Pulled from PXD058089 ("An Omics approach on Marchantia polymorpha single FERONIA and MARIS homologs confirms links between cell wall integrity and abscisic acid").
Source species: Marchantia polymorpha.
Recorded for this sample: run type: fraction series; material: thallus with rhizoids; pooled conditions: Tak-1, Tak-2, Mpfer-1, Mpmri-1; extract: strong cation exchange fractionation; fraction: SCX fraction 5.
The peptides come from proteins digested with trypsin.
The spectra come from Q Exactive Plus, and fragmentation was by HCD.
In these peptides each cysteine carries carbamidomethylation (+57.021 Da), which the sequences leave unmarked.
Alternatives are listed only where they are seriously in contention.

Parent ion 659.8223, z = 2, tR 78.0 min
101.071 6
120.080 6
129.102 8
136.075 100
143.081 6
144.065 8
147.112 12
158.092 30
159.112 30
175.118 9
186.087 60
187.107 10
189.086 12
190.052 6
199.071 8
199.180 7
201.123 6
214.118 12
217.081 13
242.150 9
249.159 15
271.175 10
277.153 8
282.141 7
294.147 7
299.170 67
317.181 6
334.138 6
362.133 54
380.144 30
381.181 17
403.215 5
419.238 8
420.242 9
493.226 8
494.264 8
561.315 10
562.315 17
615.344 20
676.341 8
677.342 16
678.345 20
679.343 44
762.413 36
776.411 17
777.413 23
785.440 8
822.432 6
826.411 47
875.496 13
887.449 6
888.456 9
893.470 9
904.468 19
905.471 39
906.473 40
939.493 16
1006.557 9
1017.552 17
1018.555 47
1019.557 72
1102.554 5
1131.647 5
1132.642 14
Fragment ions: imm(Y) at 136.075 | internal GQL at 299.170 | b3-H2O at 362.133 | y7 at 826.411 | y6 at 679.343 | y7-CH4SO at 762.413 | b3 at 380.144 | y6-CH4SO at 615.344 | y3 at 381.181 | y8 at 939.493 | b2 at 217.081 | y8-CH4SO at 875.496 | y1 at 147.112 | a2 at 189.086 | b2-H2O at 199.071 | b4 at 493.226 | y1-H2O at 129.102 | y4 at 494.264 | y2 at 294.147 | imm(F) at 120.080 | y3-CH4SO at 317.181 | imm(Q) at 101.071 | y9 at 1102.554
Sequence: DTYLFGQLSM[+15.9949]K
Reliability: 99%
Modified residues: oxidation on M10
Theoretical neutral mass: 1317.6275 Da
Mass error: +1.9 ppm
Cleavages seen: 8 of 10
Measured neutral mass: 1317.630 Da
Residues whose order the peaks leave open: D1-T2, G6-Q7